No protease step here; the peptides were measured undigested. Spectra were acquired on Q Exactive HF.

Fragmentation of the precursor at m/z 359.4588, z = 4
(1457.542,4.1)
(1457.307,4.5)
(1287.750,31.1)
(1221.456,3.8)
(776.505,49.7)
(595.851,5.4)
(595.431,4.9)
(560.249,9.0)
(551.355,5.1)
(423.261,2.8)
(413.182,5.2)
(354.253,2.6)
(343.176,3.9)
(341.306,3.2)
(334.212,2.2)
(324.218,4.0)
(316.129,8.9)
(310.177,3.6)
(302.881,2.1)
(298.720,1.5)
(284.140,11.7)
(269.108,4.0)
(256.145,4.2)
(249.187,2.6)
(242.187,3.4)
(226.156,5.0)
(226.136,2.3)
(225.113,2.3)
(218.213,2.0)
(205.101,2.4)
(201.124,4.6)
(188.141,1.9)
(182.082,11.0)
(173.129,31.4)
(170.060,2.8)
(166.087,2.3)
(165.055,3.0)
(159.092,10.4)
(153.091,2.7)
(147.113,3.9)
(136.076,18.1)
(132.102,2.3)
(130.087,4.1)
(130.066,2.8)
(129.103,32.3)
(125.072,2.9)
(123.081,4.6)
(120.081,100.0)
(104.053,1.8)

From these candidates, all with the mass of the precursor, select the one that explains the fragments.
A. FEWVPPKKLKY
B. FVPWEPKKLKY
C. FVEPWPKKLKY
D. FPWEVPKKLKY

It's D: FPWEVPKKLKY. Matched fragment ions of the b and y series: 6 for A, 6 for B, 6 for C and 8 for D.

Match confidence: 99%
Fragment ions: 120.081 imm F | 776.505 y6 | 1287.750 y10 | 136.076 imm Y | 284.140 int(PW) | 182.082 y1 | 159.092 imm W | 560.249 b4 | 316.129 int(WE) | 595.851 y9^2+ | 413.182 int(PWE) | 551.355 y4 | 226.156 int(PK) | 595.431 int(PKKLK) | 256.145 int(PW-CO) | 310.177 y2 | 242.187 int(KL) | 423.261 y3 | 354.253 int(PKK)